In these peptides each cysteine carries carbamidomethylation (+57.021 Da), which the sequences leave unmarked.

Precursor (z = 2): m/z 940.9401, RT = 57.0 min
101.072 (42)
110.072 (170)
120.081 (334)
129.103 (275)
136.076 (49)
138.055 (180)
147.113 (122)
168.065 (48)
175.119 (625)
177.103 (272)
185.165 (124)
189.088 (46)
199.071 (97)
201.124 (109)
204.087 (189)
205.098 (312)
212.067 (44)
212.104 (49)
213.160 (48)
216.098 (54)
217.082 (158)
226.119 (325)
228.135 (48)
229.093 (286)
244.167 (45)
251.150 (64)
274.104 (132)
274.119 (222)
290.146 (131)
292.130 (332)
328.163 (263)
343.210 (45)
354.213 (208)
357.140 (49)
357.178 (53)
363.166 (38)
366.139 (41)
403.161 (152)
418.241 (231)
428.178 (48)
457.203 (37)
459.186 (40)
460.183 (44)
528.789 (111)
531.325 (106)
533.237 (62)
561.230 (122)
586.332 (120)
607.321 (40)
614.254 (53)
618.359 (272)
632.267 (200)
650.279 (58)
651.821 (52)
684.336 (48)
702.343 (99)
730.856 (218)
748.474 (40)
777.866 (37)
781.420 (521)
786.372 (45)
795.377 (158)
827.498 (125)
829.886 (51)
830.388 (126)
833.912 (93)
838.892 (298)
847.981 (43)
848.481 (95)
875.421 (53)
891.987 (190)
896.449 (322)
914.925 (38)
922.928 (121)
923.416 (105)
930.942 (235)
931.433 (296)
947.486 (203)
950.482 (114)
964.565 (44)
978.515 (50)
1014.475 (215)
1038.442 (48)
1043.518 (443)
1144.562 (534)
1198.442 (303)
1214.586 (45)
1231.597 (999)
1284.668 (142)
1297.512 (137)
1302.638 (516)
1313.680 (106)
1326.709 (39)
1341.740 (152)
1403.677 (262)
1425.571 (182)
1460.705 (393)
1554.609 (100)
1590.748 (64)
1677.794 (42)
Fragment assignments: 175.12 (y1 +R), 290.15 (y2 +D), 418.24 (y3 +K), 531.33 (y4 +L), 618.36 (y5 +S), 781.42 (y6 +Y), 896.45 (y7 +D), 1043.52 (y8 +F), 1144.56 (y9 +T), 1231.60 (y10 +S), 1302.64 (y11 +A), 651.82 (y11(2+)), 1403.68 (y12 +T), 702.34 (y12(2+)), 1460.71 (y13 +G), 730.86 (y13(2+)), 795.38 (y14(2+) +E), 838.89 (y15(2+) +S), 205.10 (b2 +GF), 292.13 (b3 +S), 650.28 (b7), 786.37 (y14-18(2+)), 829.89 (y15-18(2+)), 274.12 (b3-18), 403.16 (b4-18), 460.18 (b5-18), 561.23 (b6-18), 632.27 (b7-18), 177.10 (a2), 189.09 (int(ST)), 199.07 (int(SE-18)), 201.12 (int(SL)), 217.08 (int(SE)), 274.10 (int(SEG)), 120.08 (imm F), 136.08 (imm Y)
Rank 1: GFSEGTASTFDYSLKDR [confident]
Molecular formula: C82H121N21O30; Residues the ladder does not order: G1-F2

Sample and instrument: This sample is of Homo sapiens origin. Experimental condition: material: bladder tissue; method: LC-MS/MS, Q Exactive HF. Digested with trypsin. Fragmentation type: HCD.